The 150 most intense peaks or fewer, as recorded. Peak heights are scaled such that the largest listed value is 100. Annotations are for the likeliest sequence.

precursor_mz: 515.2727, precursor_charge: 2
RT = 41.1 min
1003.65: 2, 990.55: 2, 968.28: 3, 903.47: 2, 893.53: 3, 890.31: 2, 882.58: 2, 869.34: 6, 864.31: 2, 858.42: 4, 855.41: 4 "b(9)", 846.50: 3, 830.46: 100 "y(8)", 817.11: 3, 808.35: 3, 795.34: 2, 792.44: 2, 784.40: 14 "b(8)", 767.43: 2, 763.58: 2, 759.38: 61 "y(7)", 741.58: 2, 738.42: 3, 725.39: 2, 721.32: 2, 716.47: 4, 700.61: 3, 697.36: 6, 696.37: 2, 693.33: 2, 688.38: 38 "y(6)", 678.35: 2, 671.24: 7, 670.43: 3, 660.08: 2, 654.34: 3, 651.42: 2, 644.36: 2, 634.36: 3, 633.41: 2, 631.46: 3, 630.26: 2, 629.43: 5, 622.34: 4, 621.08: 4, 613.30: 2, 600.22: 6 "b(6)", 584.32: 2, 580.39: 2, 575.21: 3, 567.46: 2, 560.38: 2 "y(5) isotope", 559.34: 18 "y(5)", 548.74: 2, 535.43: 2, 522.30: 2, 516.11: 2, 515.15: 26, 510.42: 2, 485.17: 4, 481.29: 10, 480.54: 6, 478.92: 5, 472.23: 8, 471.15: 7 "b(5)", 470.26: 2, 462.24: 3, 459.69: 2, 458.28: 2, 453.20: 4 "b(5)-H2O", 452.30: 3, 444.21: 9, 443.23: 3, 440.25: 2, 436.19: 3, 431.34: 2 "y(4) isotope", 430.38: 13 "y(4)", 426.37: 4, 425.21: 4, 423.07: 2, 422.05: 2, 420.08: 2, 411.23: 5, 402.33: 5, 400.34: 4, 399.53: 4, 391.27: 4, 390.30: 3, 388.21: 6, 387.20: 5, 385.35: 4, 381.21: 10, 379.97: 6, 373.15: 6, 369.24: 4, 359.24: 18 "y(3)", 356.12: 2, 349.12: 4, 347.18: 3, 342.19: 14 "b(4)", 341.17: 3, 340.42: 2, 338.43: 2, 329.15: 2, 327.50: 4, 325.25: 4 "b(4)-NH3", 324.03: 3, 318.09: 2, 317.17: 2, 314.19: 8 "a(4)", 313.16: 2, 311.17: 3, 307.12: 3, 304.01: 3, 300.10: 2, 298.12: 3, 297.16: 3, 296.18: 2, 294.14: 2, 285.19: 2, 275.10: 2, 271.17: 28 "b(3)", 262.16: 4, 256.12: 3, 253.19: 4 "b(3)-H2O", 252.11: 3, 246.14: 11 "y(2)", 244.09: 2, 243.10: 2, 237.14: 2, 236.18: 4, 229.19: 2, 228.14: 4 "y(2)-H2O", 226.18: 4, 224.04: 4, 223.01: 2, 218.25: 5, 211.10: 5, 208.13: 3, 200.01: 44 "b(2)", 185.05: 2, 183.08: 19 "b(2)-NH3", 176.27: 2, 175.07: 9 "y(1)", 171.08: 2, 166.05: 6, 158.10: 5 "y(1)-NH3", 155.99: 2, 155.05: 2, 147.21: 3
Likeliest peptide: AQAAEEALAR
Assignment confidence: confident
Modified residues: none | Calculated mass: 1028.5251 Da | Bond coverage: 8 of 9 | Stretches of unproven order: A1-Q2

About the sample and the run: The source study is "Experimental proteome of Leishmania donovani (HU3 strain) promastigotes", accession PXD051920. This one is from Leishmania donovani. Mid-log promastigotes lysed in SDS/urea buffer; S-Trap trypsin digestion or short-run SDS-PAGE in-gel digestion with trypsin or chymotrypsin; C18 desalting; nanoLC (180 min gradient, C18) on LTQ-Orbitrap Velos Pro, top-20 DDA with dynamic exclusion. Experimental condition: strain: HU3; material: promastigote cells; time: mid-logarithmic growth phase; medium: RPMI with 10% fetal bovine serum and hemin. Enzyme: trypsin. Instrument used: LTQ Orbitrap Velos. Fragment tolerance: 0.5 m/z.